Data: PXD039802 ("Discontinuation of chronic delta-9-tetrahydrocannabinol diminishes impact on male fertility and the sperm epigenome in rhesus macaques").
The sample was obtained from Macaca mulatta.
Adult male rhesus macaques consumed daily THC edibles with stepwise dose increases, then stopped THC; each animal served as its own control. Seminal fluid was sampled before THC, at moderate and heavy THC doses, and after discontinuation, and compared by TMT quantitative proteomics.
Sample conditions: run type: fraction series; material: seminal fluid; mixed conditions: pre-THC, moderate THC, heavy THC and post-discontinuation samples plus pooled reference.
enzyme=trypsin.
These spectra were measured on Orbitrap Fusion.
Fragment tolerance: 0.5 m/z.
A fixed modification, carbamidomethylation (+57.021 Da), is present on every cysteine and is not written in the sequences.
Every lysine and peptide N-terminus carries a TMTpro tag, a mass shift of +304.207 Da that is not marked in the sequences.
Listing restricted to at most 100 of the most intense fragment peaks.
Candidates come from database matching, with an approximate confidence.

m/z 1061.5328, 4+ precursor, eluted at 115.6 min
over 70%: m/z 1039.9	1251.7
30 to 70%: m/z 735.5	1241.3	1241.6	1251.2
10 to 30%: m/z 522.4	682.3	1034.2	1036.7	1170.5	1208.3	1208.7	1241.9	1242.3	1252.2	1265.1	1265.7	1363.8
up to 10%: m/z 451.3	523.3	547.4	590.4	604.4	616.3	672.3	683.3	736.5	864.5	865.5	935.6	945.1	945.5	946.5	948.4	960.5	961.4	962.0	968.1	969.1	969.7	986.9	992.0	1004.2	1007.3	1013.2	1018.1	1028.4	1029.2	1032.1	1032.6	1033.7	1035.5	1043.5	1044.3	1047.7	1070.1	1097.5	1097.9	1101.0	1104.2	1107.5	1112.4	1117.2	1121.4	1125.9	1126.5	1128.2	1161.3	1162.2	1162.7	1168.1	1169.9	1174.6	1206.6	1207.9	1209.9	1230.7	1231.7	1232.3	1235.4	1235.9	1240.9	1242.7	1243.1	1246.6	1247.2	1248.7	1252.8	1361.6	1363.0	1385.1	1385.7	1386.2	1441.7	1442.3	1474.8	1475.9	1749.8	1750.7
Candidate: IGEMPLTDSILCDGLTDAFHNYHMGITAENVAK at M+1 (prob. 70%); alternatively IGEMPLTDSILCDGLTDAFHN(+0.98)YHMGITAENVAK (prob. 5%); alternatively none of these (prob. 25%)
Precursor neutral mass: 4242.102 Da (M+1 peak)
Annotation under the best match: 451.3 (y(1)), 522.4 (y(2)), 523.3 (y(2) isotope), 735.5 (y(4) or b(4)), 864.5 (y(5)), 935.6 (y(6)), 945.1 (y(14)++), 945.5 (b(6)), 1036.7 (y(7)), 1104.2 (b(18)++), 1162.2 (y(18)++), 1206.6 (y(9)), 1230.7 (b(9)-H2O), 1231.7 (b(9)-H2O isotope), 1241.3 (b(31)+++), 1247.2 (y(20)++), 1248.7 (b(9)), 1361.6 (b(10)), 1385.1 (y(22)++ or b(22)++)